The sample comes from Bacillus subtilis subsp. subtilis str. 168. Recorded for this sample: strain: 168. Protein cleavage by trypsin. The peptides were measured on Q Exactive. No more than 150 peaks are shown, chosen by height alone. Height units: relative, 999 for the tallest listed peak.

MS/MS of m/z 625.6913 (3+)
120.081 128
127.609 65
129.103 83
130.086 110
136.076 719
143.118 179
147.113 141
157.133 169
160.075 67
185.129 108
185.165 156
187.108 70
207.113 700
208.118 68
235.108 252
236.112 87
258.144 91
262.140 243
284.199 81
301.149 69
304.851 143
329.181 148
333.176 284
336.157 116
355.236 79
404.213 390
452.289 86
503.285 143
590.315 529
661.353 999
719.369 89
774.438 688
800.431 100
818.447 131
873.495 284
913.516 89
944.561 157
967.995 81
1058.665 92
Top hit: AYTAQIAVLAVLASVAADK
Est. probability: 99%
Mods: none | Monoisotopic mass: 1874.0513 Da | Explained intensity: 86% | Backbone bonds with an ion: 13 of 18 | Neutral mass: 1874.052 Da | Residues the ladder does not order: A1-Y2, A4-A7, L9-A10
Fragment ions:
mz,ion
129.103,y1-H2O
130.086,y1-NH3
136.076,Imm-Y
147.113,y1
157.133,internal IA-CO
185.129,internal IA
187.108,internal SV
207.113,a2
208.118,a2 13C
235.108,b2
236.112,b2 13C
258.144,internal ASV
262.140,y2
284.199,internal IAV
301.149,internal TAQ
329.181,internal ASVA
333.176,y3
336.157,b3
355.236,internal AVLA
404.213,y4
503.285,y5
590.315,y6
661.353,y7
719.369,b7
774.438,y8
800.431,b8-H2O
818.447,b8
873.495,y9
913.516,b9-H2O